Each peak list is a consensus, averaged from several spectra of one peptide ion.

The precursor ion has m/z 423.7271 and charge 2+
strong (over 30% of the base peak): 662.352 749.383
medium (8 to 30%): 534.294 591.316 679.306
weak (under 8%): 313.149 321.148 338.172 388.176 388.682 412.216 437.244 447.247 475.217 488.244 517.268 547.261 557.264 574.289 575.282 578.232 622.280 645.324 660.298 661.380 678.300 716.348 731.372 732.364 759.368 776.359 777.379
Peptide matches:
#1 PSAGPVYR, 99%
Chemical formula: C38H59N11O11
Intensity explained: 83%
Fragment assignments:
437.244  y3 +VYR
534.294  y4 +P
591.316  y5 +G
662.352  y6 +A
749.383  y7 +S
313.149  b4
321.148  y2-NH3
517.268  y4-NH3
574.289  y5-NH3
645.324  y6-NH3
731.372  y7-H2O
732.364  y7-H2O M+1

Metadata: In terms of species, the sample is from Zea mays. Tandem mass spectra were obtained by CID.